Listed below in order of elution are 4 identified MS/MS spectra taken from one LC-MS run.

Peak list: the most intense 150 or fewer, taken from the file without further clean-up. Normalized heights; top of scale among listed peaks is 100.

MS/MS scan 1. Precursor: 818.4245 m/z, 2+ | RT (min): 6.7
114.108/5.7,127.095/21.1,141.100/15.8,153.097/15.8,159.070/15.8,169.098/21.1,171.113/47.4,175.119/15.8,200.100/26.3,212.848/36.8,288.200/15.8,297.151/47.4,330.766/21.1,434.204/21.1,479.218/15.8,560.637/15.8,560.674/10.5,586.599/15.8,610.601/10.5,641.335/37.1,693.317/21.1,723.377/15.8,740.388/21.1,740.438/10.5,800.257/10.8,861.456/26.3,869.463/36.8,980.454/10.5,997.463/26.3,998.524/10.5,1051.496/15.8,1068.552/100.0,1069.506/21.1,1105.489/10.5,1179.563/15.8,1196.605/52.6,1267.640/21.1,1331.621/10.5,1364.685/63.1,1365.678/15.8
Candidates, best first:
1. VATPAQAQEVHSELR 0.99
Monoisotopic mass: 1634.8376 Da; Matched intensity: 63%; Bonds covered: 10 of 14; Protein match: Triosephosphate isomerase, cytosolic (COLO4_15051, A0A1R3JPR5); Residues the ladder does not order: V1-A2, A7-Q8, H11-E13
Annotation:
141.10	internal PA-CO
169.10	internal PA
171.11	b2
175.12	y1
200.10	internal AQ
288.20	y2
297.15	internal PAQ
641.34	y5
723.38	y6-NH3
740.39	y6
869.46	y7
1051.50	y9-NH3
1068.55	y9
1179.56	y10-NH3
1196.61	y10
1267.64	y11
1331.62	b13-NH3
1364.69	y12
1365.68	y12 isotope

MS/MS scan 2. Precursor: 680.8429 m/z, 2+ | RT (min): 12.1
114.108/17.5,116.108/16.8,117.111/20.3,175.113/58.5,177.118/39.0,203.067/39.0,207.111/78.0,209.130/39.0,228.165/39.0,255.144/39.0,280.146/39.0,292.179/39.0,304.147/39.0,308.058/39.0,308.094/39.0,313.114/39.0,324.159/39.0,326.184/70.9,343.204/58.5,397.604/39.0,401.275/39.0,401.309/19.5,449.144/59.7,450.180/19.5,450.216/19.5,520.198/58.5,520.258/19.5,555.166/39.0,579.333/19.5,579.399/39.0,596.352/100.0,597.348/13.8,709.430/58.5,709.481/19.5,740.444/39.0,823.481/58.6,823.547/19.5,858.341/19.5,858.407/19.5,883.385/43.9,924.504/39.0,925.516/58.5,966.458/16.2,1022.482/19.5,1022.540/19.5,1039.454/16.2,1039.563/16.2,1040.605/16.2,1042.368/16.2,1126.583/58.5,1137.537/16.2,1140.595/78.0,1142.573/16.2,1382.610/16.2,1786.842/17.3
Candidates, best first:
1. SFSDTNLGPVPAR 0.99
Monoisotopic mass: 1359.6783 Da; Matched intensity: 37%; Bonds covered: 8 of 12; Protein match: Peptidase S8/S53 domain-containing protein (COLO4_17313, A0A1R3JDA6); Residues the ladder does not order: S1-F2, G8-V10, P11-A12
Annotation:
175.11	y1
207.11	a2
326.18	y3-NH3
343.20	y3
520.20	b5-H2O
520.26	y10++
579.33	y6-NH3
596.35	y6
597.35	y6 isotope
709.43	y7
823.48	y8
924.50	y9
1022.54	y10-NH3
1039.56	y10
1126.58	y11

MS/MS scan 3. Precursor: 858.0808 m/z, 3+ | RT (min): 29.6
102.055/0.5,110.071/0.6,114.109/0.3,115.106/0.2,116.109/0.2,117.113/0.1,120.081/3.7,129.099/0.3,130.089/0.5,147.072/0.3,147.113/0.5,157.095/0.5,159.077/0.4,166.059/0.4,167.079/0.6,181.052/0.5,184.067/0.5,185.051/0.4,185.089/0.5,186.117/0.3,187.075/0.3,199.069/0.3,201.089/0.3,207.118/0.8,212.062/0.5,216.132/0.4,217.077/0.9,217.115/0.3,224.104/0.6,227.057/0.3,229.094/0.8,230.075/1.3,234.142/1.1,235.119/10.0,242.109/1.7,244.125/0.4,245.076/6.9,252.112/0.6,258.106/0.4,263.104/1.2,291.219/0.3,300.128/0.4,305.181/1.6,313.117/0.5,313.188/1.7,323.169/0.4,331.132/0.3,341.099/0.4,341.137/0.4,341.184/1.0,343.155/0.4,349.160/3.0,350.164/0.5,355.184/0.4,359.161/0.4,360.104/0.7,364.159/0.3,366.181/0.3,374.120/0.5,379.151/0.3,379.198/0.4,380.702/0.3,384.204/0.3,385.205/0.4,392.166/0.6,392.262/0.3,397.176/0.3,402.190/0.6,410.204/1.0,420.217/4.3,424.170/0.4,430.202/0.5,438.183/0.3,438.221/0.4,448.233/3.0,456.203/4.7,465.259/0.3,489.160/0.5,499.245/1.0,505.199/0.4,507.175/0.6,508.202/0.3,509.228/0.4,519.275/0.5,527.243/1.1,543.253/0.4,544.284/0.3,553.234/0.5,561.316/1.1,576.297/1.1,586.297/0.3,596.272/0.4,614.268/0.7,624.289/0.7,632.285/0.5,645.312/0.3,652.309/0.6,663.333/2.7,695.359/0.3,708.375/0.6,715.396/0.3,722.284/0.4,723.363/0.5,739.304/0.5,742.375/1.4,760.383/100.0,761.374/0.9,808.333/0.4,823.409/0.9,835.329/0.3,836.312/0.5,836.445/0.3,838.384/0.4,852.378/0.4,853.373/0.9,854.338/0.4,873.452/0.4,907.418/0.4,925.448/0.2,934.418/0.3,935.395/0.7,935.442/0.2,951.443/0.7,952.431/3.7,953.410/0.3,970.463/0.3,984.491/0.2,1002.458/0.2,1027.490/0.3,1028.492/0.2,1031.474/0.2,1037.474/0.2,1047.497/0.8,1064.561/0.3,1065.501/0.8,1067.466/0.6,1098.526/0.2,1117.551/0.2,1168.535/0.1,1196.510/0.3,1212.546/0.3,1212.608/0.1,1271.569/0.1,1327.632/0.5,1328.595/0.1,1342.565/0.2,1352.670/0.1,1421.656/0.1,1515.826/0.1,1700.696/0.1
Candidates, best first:
1. NNAGFPHNVIFDEDEIPSGVDASK 0.90
Monoisotopic mass: 2571.1878 Da; Matched intensity: 80%; Bonds covered: 14 of 23; Protein match: Plastocyanin (COLO4_26078, A0A1R3HZ20); Residues the ladder does not order: G4-N8, I10-E13, D14-E15
Annotation:
102.06	immonium E
110.07	immonium H
120.08	immonium F
129.10	y1-H2O
130.09	y1-NH3
147.11	y1
157.10	internal GV
159.08	internal AS
167.08	internal PS-H2O
185.09	internal PS
187.08	internal DA
212.06	b2-NH3
216.13	y2-H2O
217.08	internal DE-CO
217.12	y2-NH3
224.10	internal PSG-H2O
229.09	b2
234.14	y2
235.12	internal PH
242.11	internal PSG
244.13	internal SGV
245.08	internal DE
252.11	internal HN
263.10	internal FD
300.13	b3
305.18	y3
323.17	y7-H2O++
341.18	internal PSGV
343.16	internal GVDA
349.16	internal PHN
350.16	internal PHN isotope
359.16	internal SGVD
360.10	internal DED
374.12	internal EDE
380.70	y8++
402.19	y4-H2O
420.22	y4
448.23	internal PHNV
456.20	internal PSGVD
507.18	internal FDED
519.28	y5
527.24	internal PSGVDA
561.32	internal PHNVI
576.30	y6
645.31	y7-H2O
663.33	y7
708.38	internal PHNVIF
742.38	y8-H2O
760.38	y8
761.37	y8 isotope
835.33	b8-NH3
852.38	b8
873.45	y9
934.42	b9-NH3
951.44	b9
984.49	y10-H2O
1047.50	b10-NH3
1117.55	y11

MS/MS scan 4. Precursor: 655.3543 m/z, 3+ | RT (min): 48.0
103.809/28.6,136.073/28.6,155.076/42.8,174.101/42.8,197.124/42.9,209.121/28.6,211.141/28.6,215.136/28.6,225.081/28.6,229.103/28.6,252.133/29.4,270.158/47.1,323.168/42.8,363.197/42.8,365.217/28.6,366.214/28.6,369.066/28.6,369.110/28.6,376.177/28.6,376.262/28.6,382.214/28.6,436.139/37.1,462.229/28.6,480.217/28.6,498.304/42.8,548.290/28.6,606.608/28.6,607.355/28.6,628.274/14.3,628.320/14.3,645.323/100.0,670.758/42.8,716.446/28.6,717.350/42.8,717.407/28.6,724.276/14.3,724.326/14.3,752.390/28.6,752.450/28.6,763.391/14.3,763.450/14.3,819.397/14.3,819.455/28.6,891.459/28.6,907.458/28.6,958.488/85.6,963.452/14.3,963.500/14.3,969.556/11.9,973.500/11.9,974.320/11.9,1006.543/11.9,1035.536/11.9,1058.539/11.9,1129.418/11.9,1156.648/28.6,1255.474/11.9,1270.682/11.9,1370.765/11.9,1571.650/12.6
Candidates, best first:
1. GGPVDPATLVVELAPMEIR 0.90
Monoisotopic mass: 1963.0448 Da; Matched intensity: 23%; Bonds covered: 7 of 18; Protein match: Alpha-mannosidase (COLO4_13373, A0A1R3JX81); Residues the ladder does not order: G1-A7, T8-L9, E12-A14, E17-R19
Annotation:
209.12	y3++
323.17	y5++
548.29	y4
628.32	y5-NH3
645.32	y5
907.46	b10
958.49	y8
1006.54	b11
1156.65	y10
1370.77	y12

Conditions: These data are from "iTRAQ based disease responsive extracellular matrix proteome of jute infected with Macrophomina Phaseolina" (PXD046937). The sample originates from Corchorus olitorius. The sample: run type: fraction series; material: seedling extracellular matrix; extract: CaCl2-extracted cell wall proteins; itraq mix: uninfected control (114), Macrophomina phaseolina infected 24 h (115), 48 h (116), 96 h (117); fraction: SCX fraction 8. Protease: trypsin. Source instrument: TripleTOF 6600.